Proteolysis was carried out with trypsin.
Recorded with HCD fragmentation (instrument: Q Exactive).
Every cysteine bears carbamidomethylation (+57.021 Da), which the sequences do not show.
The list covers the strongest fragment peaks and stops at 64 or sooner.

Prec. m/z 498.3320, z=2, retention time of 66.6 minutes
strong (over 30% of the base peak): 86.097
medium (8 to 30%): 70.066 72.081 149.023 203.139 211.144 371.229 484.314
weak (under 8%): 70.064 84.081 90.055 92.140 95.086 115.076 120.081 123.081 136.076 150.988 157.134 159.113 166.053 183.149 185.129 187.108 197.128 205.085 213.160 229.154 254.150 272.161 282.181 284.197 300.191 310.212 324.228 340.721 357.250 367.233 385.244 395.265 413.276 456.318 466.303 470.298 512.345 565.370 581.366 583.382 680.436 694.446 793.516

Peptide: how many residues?
10 amino acid residues.

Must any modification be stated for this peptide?
No, nothing to report.

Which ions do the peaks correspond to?
90.06  y1
203.14  y2
413.28  y4
512.35  y5
187.11  b2
300.19  b3
371.23  b4
484.31  b5
583.38  b6
680.44  b7
793.52  b8
185.13  y2-H2O
395.27  y4-H2O
282.18  b3-H2O
466.30  b5-H2O
565.37  b6-H2O
159.11  a2
456.32  a5
183.15  int. PL-CO
197.13  int. VP
211.14  int. PL
213.16  int. IV
254.15  int. SLA-H2O
272.16  int. SLA
284.20  int. AIV
310.21  int. IVP
324.23  int. PLL
385.24  int. SLAI
70.07  imm. P
72.08  imm. V
86.10  imm. L/I

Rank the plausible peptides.
  VSLAIVPLLA 99%

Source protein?
thymidine phosphorylase (pdp, B5Y8P2, Coprothermobacter proteolyticus), residues 91 to 100.